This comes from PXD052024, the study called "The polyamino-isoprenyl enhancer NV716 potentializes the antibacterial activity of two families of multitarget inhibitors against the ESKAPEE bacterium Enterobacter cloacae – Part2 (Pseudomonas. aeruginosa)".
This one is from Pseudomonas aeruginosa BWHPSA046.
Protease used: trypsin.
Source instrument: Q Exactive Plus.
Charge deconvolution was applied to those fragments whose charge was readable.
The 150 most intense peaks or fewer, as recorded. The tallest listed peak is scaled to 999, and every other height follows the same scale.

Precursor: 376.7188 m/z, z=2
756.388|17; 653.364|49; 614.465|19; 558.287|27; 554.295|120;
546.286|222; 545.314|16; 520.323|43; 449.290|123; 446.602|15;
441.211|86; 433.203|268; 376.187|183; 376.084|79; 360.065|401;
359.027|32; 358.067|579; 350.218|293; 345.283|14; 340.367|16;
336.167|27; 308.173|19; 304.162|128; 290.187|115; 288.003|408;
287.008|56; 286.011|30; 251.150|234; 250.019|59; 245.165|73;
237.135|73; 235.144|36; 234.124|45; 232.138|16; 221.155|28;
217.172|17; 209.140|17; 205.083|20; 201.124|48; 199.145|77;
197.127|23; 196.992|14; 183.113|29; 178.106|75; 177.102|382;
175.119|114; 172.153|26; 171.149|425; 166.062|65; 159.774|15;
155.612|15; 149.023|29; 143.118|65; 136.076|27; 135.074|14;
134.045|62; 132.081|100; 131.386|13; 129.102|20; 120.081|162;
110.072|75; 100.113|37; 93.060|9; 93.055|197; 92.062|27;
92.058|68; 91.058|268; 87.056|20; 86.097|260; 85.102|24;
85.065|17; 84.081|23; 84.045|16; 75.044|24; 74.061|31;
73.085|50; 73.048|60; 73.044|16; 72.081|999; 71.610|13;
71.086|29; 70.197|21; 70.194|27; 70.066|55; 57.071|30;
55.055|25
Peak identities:
* 134.045 = y1
* 205.083 = y2
* 441.211 = y4
* 554.295 = y5
* 653.364 = y6
* 199.145 = b2
* 449.290 = b4
* 171.149 = a2
* 308.173 = internal-HVA
* 350.218 = internal-VIH
* 72.081 = Imm-V
* 86.097 = Imm-L/I
* 110.072 = Imm-H
* 73.085 = Imm-V 13C
* 172.153 = a2 13C
What it could be:
- VVIHVAD [0.98]
Chemical formula: C34H57N9O10
Error: +0.3 ppm
Bond coverage: 6 of 6
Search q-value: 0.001
Measured neutral mass: 751.423 Da